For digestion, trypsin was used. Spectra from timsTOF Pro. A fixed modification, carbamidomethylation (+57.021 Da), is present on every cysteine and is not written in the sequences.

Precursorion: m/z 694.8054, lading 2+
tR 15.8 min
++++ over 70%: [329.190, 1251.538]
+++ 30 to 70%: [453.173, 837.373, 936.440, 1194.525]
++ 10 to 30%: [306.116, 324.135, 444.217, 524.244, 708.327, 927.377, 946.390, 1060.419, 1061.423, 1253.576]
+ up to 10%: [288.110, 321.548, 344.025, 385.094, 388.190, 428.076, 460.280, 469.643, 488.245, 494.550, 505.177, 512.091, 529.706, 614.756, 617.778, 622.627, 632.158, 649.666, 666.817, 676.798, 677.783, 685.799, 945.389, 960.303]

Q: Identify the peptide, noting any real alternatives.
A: HGEEVETYDGPR (prob. 0.99)

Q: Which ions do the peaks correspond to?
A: b3-H2O+ (306.116) | b3+ (324.135) | y3+ (329.190) | y4+ (444.217) | b4+ (453.173) | y9-H2O++ (524.244) | precursor-H2O++ (685.799) | y6+ (708.327) | y7+ (837.373) | b8-H2O+ (927.377) | y8+ (936.440) | b8+ (945.389) | b9+ (1060.419) | b9+ isotope (1061.423) | y10+ (1194.525) | y11+ (1251.538)

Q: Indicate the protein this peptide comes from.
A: Protein disulfide-isomerase (LOC113059830, A0A6P6LKY3, Carassius auratus), residues 100 to 111.

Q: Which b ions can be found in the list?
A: b3, b4, b8 and b9.

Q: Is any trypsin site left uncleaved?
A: No missed cleavages.